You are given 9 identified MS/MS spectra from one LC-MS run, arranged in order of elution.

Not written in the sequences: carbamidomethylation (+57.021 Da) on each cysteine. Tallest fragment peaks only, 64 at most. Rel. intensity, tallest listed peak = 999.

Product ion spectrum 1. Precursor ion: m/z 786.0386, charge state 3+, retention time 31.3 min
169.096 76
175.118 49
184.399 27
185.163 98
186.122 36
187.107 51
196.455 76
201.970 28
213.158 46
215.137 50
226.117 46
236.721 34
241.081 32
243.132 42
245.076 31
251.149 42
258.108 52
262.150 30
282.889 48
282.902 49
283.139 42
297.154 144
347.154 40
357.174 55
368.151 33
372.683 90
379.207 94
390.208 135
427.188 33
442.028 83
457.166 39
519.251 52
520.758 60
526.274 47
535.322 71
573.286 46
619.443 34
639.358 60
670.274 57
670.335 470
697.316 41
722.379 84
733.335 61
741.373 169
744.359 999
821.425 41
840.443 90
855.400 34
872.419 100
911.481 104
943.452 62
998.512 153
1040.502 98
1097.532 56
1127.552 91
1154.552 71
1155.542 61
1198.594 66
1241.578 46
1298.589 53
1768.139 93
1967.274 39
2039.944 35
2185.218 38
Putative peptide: LTSGRGDGGEQGSGGPAQPQEGASR - highly likely, 90%
Matched intensity: 43%
Peak annotations: 175.118 = y1; 262.150 = y2; 390.208 = y4; 519.251 = y5; 872.419 = y8; 943.452 = y9; 1040.502 = y10; 520.758 = y10²⁺; 1097.532 = y11; 1154.552 = y12; 1241.578 = y13; 1298.589 = y14; 215.137 = b2; 744.359 = b8; 372.683 = b8²⁺; 855.400 = b19²⁺; 226.117 = int GPA; 258.108 = int EGA; 283.139 = int GGPA; 297.154 = int PAQ
Further peaks fit a co-eluting peptide: VSSTAESAVAPPAEEK [z=2] - 187.107 = b2; 573.286 = y5; 670.335 = y6; 733.335 = b8; 741.373 = y7; 840.443 = y8; 911.481 = y9; 998.512 = y10; 1127.552 = y11; 1198.594 = y12

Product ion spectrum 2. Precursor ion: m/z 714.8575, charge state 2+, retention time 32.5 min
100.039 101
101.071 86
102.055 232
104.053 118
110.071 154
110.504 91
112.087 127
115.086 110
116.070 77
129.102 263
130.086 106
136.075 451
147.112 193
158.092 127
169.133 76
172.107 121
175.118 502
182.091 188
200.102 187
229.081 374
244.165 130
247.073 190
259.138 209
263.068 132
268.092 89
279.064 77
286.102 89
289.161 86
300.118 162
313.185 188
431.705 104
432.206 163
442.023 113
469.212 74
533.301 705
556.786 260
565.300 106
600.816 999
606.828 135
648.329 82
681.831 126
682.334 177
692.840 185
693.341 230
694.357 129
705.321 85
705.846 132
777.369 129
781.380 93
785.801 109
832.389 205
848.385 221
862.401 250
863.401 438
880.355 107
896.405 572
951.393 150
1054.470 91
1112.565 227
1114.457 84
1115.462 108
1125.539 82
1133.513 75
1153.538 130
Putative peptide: [Acetyl]-GEAPVREDGTVTR - almost certain, 99%
Matched intensity: 45%
Peak annotations: 175.118 = y1; 533.301 = y5; 648.329 = y6; 777.369 = y7; 565.300 = y10²⁺; 600.816 = y11²⁺; 100.039 = b1; 229.081 = b2; 300.118 = b3; 781.380 = b7; 896.405 = b8; 1054.470 = b10; 1153.538 = b11; 158.092 = y1-NH3; 259.138 = y2-NH3; 1112.565 = y10-NH3; 556.786 = y10-NH3²⁺; 705.846 = precursor-H2O²⁺; 102.055 = E immonium; 112.087 = R-NH3 immonium

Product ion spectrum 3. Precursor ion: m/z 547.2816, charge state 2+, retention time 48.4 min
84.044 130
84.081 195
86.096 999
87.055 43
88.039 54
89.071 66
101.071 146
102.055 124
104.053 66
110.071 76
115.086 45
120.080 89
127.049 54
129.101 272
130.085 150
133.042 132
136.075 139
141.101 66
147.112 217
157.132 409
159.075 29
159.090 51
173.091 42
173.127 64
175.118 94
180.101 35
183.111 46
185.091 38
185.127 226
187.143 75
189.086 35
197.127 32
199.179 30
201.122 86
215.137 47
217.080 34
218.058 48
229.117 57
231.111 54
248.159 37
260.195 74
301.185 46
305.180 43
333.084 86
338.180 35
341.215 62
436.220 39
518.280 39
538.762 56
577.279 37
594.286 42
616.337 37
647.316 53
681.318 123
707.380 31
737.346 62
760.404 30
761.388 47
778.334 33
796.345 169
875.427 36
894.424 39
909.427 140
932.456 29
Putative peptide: ALLDSGTMGTK - almost certain, 99%
Matched intensity: 57%
Peak annotations: 147.112 = y1; 248.159 = y2; 305.180 = y3; 436.220 = y4; 594.286 = y6; 681.318 = y7; 796.345 = y8; 909.427 = y9; 185.127 = b2; 129.101 = y1-H2O; 130.085 = y1-NH3; 778.334 = y8-H2O; 157.132 = a2; 538.762 = precursor-NH3²⁺; 159.075 = int GT; 201.122 = int LD-CO; 229.117 = int LD; 84.081 = K-NH3 immonium; 86.096 = L/I immonium; 88.039 = D immonium; 104.053 = M immonium
Further peaks fit a co-eluting peptide: CGDLEEELK [z=2] - 218.058 = b2; 260.195 = y2; 333.084 = b3; 518.280 = y4; 647.316 = y5; 760.404 = y6; 875.427 = y7; 932.456 = y8

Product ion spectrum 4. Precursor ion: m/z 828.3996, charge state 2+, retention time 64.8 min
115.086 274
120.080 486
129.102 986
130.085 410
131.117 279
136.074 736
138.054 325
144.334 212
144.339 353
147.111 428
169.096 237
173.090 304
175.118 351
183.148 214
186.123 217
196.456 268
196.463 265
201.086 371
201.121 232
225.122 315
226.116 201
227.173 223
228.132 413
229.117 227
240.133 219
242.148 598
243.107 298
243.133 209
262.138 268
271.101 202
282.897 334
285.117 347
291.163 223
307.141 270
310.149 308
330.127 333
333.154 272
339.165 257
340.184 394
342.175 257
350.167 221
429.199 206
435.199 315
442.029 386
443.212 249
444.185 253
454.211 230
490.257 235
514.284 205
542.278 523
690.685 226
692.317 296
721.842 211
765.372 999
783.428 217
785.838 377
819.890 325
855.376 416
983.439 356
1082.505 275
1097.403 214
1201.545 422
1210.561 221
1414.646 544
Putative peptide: IQGFQVQYSDAQSGK - highly likely, 90%
Matched intensity: 35%
Peak annotations: 147.111 = y1; 291.163 = y3; 490.257 = y5; 692.317 = y7; 855.376 = y8; 983.439 = y9; 1082.505 = y10; 1210.561 = y11; 1414.646 = y13; 242.148 = b2; 129.102 = y1-H2O; 130.085 = y1-NH3; 186.123 = y2-H2O; 225.122 = b2-NH3; 819.890 = precursor-NH3²⁺; 333.154 = int QGF; 120.080 = F immonium; 136.074 = Y immonium

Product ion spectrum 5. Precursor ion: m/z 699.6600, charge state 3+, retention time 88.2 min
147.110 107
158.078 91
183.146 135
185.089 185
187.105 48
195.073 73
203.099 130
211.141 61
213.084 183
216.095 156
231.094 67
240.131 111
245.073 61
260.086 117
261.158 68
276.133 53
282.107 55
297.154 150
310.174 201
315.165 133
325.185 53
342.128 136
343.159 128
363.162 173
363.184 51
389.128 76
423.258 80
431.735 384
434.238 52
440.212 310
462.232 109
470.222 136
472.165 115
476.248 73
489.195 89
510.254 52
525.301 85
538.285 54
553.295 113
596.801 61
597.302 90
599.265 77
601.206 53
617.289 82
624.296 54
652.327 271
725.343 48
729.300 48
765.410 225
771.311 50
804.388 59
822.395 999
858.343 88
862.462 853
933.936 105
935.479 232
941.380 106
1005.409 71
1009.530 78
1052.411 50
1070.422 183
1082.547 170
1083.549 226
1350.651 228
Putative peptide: ETSGDEKPDEFPINDIYK - almost certain, 99%
Matched intensity: 52%
Peak annotations: 147.110 = y1; 310.174 = y2; 423.258 = y3; 538.285 = y4; 652.327 = y5; 765.410 = y6; 862.462 = y7; 431.735 = y7²⁺; 1009.530 = y8; 1350.651 = y11; 933.936 = y16²⁺; 231.094 = b2; 213.084 = b2-H2O; 472.165 = b5-H2O; 601.206 = b6-H2O; 729.300 = b7-H2O; 941.380 = b9-H2O; 1070.422 = b10-H2O; 203.099 = a2; 260.086 = int SGD; 325.185 = int PIN; 342.128 = int PDE; 343.159 = int IND; 389.128 = int SGDE; 440.212 = int PIND; 470.222 = int DEKP; 489.195 = int PDEF; 553.295 = int PINDI

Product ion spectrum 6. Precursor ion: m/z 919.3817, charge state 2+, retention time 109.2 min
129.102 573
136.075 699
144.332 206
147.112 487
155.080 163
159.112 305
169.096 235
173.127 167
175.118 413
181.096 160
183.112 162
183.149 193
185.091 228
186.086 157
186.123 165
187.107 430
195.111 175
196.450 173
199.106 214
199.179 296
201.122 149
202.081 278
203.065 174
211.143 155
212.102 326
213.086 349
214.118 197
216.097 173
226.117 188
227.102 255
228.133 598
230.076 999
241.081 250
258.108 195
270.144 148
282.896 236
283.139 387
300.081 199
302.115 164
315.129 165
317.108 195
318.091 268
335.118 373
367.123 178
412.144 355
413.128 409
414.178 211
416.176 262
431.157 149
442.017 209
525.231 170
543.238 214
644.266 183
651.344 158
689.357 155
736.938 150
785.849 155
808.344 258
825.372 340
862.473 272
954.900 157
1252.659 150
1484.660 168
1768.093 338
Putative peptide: QEGDLPNAMETMSVNDS - highly likely, 90%
Matched intensity: 26%
Peak annotations: 335.118 = y3; 258.108 = b2; 315.129 = b3; 543.238 = b5; 825.372 = b8; 203.065 = y2-H2O; 317.108 = y3-H2O; 318.091 = y3-NH3; 416.176 = y4-H2O; 241.081 = b2-NH3; 412.144 = b4-H2O; 413.128 = b4-NH3; 525.231 = b5-H2O; 808.344 = b8-NH3; 283.139 = int PNA; 414.178 = int PNAM; 644.266 = int PNAMET

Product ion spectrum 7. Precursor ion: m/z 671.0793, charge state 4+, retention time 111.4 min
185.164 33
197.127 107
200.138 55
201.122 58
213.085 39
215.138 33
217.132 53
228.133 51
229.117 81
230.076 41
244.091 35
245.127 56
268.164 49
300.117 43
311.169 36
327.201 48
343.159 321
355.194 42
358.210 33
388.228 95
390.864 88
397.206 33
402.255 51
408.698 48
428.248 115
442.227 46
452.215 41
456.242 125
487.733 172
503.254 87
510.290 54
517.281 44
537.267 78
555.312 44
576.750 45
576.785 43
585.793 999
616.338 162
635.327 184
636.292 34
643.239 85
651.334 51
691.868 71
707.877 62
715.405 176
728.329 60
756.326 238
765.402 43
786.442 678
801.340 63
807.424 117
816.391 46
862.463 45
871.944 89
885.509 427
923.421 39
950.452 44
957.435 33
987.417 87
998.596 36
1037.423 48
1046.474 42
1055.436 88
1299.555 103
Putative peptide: FNDEHIPDSPFIVPVASPSDDARR - almost certain, 99%
Matched intensity: 42%
Peak annotations: 402.255 = y3; 517.281 = y4; 816.391 = y7; 408.698 = y7²⁺; 452.215 = y8²⁺; 487.733 = y9²⁺; 537.267 = y10²⁺; 585.793 = y11²⁺; 390.864 = y11³⁺; 635.327 = y12²⁺; 691.868 = y13²⁺; 765.402 = y14²⁺; 643.239 = b5; 756.326 = b6; 1055.436 = b9; 576.750 = b10²⁺; 1299.555 = b11; 957.435 = y9-NH3; 576.785 = y11-H2O²⁺; 1037.423 = b9-H2O; 728.329 = a6; 268.164 = int PVA; 300.117 = int PDS; 355.194 = int PVAS; 358.210 = int PFI
Further peaks fit a co-eluting peptide: LDNLVAVIDVNR [z=2] - 229.117 = b2; 343.159 = b3; 388.228 = y3; 456.242 = b4; 503.254 = y4; 555.312 = b5; 616.338 = y5; 715.405 = y6; 786.442 = y7; 885.509 = y8; 998.596 = y9

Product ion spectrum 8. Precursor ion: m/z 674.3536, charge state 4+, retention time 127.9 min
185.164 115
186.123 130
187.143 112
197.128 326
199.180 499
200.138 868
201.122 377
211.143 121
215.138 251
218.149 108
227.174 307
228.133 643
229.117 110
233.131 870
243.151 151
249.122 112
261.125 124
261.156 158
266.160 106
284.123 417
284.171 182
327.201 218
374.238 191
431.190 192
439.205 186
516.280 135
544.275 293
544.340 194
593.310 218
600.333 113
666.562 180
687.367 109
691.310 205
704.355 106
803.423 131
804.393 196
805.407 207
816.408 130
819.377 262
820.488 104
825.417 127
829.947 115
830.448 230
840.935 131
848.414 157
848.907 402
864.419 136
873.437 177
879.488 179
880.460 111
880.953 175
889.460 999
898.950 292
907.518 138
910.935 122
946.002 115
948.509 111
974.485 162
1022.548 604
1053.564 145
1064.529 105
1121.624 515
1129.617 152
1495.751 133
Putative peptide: M[Oxidation]IPADFLIPAQSQHPIRDNLHHK - highly likely, 90%
Matched intensity: 32%
Peak annotations: 284.171 = y2; 1129.617 = y9; 840.935 = y14²⁺; 889.460 = y15²⁺; 593.310 = y15³⁺; 946.002 = y16²⁺; 261.125 = b2; 691.310 = b6; 804.393 = b7; 266.160 = y2-H2O; 880.460 = y15-H2O²⁺; 880.953 = y15-NH3²⁺; 197.128 = b2-CH4SO; 233.131 = a2; 284.123 = int PAD; 431.190 = int PADF; 544.275 = int PADFL

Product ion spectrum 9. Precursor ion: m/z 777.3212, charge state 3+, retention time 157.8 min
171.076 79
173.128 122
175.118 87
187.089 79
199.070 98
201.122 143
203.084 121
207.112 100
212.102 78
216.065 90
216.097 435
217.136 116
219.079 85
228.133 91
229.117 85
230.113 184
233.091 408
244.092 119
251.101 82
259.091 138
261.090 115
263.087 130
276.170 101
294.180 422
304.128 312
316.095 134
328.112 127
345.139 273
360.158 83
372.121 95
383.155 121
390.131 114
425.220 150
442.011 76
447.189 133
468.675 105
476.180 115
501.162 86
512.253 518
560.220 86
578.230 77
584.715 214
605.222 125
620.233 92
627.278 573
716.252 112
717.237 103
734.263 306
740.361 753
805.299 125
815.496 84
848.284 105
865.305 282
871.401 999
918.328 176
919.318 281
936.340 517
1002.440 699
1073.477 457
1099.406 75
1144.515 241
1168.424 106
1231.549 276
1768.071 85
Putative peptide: TNEMEEMAYSAAMMIDSMFK - almost certain, 99%
Matched intensity: 82%
Peak annotations: 294.180 = y2; 425.220 = y3; 512.253 = y4; 627.278 = y5; 740.361 = y6; 871.401 = y7; 1002.440 = y8; 1073.477 = y9; 1144.515 = y10; 1231.549 = y11; 216.097 = b2; 345.139 = b3; 476.180 = b4; 605.222 = b5; 734.263 = b6; 865.305 = b7; 936.340 = b8; 1099.406 = b9; 276.170 = y2-H2O; 199.070 = b2-NH3; 328.112 = b3-NH3; 716.252 = b6-H2O; 717.237 = b6-NH3; 848.284 = b7-NH3; 918.328 = b8-H2O; 919.318 = b8-NH3; 1168.424 = b10-H2O; 201.122 = int ID-CO; 203.084 = int MA; 212.102 = int SAA-H2O; 219.079 = int SM; 229.117 = int ID; 230.113 = int SAA; 233.091 = int YS-H2O; 244.092 = int NE; 251.101 = int YS; 259.091 = int EE; 261.090 = int EM; 263.087 = int MM; 360.158 = int MID; 372.121 = int EME-H2O; 390.131 = int EME; 447.189 = int MIDS

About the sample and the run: Organism of origin: Sparus aurata. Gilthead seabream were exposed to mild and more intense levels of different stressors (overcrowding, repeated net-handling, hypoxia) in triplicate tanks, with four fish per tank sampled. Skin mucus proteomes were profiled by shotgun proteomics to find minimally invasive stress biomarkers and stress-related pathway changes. Conditions of this sample: material: skin mucus; treatment: hypoxia. Digest: trypsin. Which instrument? Q Exactive.